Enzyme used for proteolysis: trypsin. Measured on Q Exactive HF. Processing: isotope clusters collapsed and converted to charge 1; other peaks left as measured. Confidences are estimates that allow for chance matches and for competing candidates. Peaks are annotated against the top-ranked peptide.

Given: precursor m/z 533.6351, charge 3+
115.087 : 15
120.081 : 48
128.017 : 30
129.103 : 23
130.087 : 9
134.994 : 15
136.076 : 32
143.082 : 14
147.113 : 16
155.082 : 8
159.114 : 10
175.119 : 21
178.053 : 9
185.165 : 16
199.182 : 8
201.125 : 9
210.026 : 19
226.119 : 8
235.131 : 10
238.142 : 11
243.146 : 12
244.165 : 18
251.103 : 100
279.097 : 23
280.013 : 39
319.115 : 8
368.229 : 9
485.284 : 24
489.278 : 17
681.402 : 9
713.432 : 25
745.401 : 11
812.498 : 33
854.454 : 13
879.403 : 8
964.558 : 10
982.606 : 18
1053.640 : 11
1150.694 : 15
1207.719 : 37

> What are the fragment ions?
  147.11 y1
  244.17 y2
  713.43 y6
  812.50 y7
  982.61 y9
  1053.64 y10
  1150.69 y11
  1207.72 y12
  279.10 b2
  129.10 y1-18
  130.09 y1-17
  251.10 a2
  155.08 GP internal
  226.12 GPA internal
  136.08 Y immonium

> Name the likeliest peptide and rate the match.
DYIGPAGLVAERIPK - 99%

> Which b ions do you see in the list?
b2.

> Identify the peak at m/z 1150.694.
The ion y11 accounts for m/z 1150.694: the last 11 residues (PAGLVAERIPK), charge 1+.